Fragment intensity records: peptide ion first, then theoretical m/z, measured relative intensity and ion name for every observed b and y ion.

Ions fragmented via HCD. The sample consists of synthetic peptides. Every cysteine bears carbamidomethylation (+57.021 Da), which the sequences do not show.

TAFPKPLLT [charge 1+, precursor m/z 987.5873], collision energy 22
<pre>
x=868.529 y=70 b8
x=815.503 y=27 y7
x=755.445 y=22 b7
x=668.434 y=100 y6
x=642.361 y=2 b6
x=571.381 y=3 y5
x=545.308 y=25 b5
x=443.286 y=17 y4
x=417.213 y=4 b4
x=320.160 y=2 b3
</pre>

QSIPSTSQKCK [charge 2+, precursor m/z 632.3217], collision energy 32
<pre>
x=1135.578 y=2 y10
x=1117.531 y=1 b10
x=1048.546 y=6 y9
x=935.461 y=100 y8
x=838.409 y=9 y7
x=751.377 y=7 y6
x=650.329 y=4 y5
x=614.314 y=4 b6
x=568.292 y=1 y10^2
x=563.297 y=1 y4
x=559.269 y=1 b10^2
x=524.776 y=5 y9^2
x=468.234 y=43 y8^2
x=435.238 y=5 y3
x=419.708 y=1 y7^2
x=376.192 y=1 y6^2
x=329.182 y=16 b3
x=307.143 y=7 y2
x=216.098 y=17 b2
x=147.113 y=2 y1
</pre>

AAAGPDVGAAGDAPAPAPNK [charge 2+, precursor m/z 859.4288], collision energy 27
<pre>
x=1504.739 y=3 y17
x=1447.718 y=8 y16
x=1360.649 y=5 b17
x=1350.665 y=3 y15
x=1235.638 y=11 y14
x=1192.559 y=5 b15
x=1136.569 y=100 y13
x=1121.522 y=1 b14
x=1079.548 y=18 y12
x=1024.469 y=6 b13
x=1008.511 y=34 y11
x=953.432 y=4 b12
x=937.474 y=36 y10
x=880.452 y=7 y9
x=838.405 y=2 b11
x=823.910 y=2 y19^2
x=788.392 y=16 y18^2
x=781.384 y=8 b10
x=765.425 y=23 y8
x=752.873 y=23 y17^2
x=724.362 y=37 y16^2
x=710.347 y=11 b9
x=694.388 y=32 y7
x=639.310 y=12 b8
x=618.323 y=1 y14^2
x=597.336 y=3 y6
x=582.288 y=36 b7
x=540.278 y=3 y12^2
x=526.298 y=47 y5
x=483.220 y=12 b6
x=469.241 y=2 y10^2
x=429.246 y=4 y4
x=368.193 y=2 b5
x=358.208 y=49 y3
x=271.140 y=11 b4
x=261.156 y=2 y2
x=214.119 y=3 b3
x=147.113 y=2 y1
x=143.081 y=6 b2
</pre>